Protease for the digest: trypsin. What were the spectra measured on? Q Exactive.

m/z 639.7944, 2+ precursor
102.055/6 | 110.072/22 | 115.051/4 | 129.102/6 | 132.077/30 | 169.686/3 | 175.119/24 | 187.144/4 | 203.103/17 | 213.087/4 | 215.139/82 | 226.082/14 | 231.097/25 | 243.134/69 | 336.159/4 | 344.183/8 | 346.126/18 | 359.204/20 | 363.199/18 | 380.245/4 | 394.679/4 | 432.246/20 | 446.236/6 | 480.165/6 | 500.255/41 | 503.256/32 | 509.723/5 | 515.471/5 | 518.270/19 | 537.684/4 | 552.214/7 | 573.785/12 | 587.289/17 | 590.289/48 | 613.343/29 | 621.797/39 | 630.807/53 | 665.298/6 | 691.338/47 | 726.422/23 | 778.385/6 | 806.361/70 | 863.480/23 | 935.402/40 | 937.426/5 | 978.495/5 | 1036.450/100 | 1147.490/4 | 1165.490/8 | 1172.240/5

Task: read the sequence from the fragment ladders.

The precursor appears at m/z 639.7944 with charge 2+; its neutral mass is 1277.574 Da.

From a start of water plus a proton (19.018), the y ions read from the C-terminal end:
y1 175.119: +156.101 = R
y3 359.204: +184.085 = a gap that may be P + S (this step gives no order)
y4 446.236: +87.032 = S
y5 503.256: +57.020 = G
y6 590.289: +87.033 = S
y7 691.338: +101.049 = T
y8 806.361: +115.023 = D
y9 935.402: +129.041 = E
y10 1036.450: +101.048 = T
y11 1165.490: +129.040 = E
MH+ minus the last y ion: 113.09 = L/I

The b series goes from the N-terminus, and its starting value is a proton (1.007):
b2 243.134: +242.127 = a gap that may be E + L/I, or K + N (this step gives no order)
b3 344.183: +101.049 = T

What the steps support is LETEDTSGS[gap 184.085]R; they leave the rest open. Leu and Ile weigh the same, so both are written L.

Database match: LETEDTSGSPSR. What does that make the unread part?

PS weighs 184.085, for the gap of 184.085.
Whole peptide: calculated 1277.574 Da, measured 1277.574.

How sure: 99%
Fragment assignments:
102.06,immonium E
175.12,y1
203.10,ET-CO internal
213.09,ET-H2O internal
215.14,a2
231.10,ET internal
243.13,b2
344.18,b3
346.13,TED internal
359.20,y3
394.68,y8-H2O(2+)
446.24,y4
503.26,y5
509.72,y10-H2O(2+)
590.29,y6
691.34,y7
806.36,y8
935.40,y9
1036.45,y10
1147.49,y11-H2O
1165.49,y11